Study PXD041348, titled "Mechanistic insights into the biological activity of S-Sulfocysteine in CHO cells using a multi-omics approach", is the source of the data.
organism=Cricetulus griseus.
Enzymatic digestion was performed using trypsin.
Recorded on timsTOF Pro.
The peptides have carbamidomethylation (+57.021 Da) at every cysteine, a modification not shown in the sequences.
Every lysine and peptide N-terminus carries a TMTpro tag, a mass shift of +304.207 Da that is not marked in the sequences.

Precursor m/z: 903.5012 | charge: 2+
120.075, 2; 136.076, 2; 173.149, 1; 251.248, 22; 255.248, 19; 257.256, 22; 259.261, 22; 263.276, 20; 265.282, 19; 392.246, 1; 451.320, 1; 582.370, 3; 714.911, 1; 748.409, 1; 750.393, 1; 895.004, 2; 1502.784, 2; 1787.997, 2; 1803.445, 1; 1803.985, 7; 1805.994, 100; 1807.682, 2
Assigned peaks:
451.32  y1 +K
582.37  y2 +M
392.25  b1 +S
748.41  b4 +VQE
895.00  precursor-NH3^2+
1805.99  precursor
First choice: SVQEFLTDMK
Match confidence: probable, 90%
Runners-up: n/a
Modifications: only the fixed ones
Share of listed intensity explained: 43%
Cleavages seen: 4 of 9
Precursor neutral mass: 1804.988 Da